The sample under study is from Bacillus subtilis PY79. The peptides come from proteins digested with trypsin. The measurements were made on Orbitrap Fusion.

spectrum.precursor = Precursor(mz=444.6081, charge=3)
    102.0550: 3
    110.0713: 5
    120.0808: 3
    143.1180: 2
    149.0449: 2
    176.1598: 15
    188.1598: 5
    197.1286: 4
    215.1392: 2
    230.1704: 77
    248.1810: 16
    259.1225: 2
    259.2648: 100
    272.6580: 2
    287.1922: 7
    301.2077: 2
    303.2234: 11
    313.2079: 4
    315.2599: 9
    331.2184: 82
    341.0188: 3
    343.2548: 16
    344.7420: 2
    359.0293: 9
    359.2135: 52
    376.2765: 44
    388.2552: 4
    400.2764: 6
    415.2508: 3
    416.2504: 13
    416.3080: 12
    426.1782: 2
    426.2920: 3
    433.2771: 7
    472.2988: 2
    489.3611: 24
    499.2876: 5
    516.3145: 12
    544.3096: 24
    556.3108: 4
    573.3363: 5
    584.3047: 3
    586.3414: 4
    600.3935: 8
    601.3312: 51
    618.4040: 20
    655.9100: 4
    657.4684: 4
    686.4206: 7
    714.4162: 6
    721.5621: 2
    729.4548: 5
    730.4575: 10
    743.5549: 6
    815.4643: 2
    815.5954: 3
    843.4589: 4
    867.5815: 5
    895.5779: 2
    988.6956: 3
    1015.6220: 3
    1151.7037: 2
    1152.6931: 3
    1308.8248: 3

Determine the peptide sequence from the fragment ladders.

In neutral form, the 3+ precursor at m/z 444.6081 has a mass of 1330.802 Da.

With water plus a proton (19.018) as the starting point, the y ladder from the C-terminus reads:
y1 376.2765: +357.2587 = K(+229.16)
y2 489.3611: +113.0846 = L/I
y3 618.4040: +129.0429 = E
From: last y ion; to: whole peptide (MH+); difference: 713.41 = an unassigned stretch

Starting from a proton (1.007), the b series reads from the N-terminus:
b1 416.2504: +415.2431 = W with the terminal +229.16
b2 544.3096: +128.0592 = Q
b3 601.3312: +57.0216 = G
b4 714.4162: +113.0850 = L/I
b5 843.4589: +129.0427 = E
Difference between MH+ less water and the last b ion: 470.34 = possibly K(+229.16) + L/I (order not shown)

Match: [+229.1629]-WQGIELK[+229.1629], calculated mass 1330.801 Da. Caveat: nothing in these steps tells L from I.

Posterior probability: 0.99
Explained peaks: 230.1704 -> cleaved tag | 601.3312 -> b(3) | 376.2765 -> y(1) | 489.3611 -> y(2) | 544.3096 -> b(2) | 618.4040 -> y(3) | 416.2504 -> b(1) | 516.3145 -> a(2) | 600.3935 -> y(3)-H2O | 686.4206 -> a(4) | 714.4162 -> b(4) | 573.3363 -> a(3) | 843.4589 -> b(5) | 388.2552 -> a(1) | 584.3047 -> b(3)-NH3 | 102.0550 -> immonium E | 815.4643 -> a(5)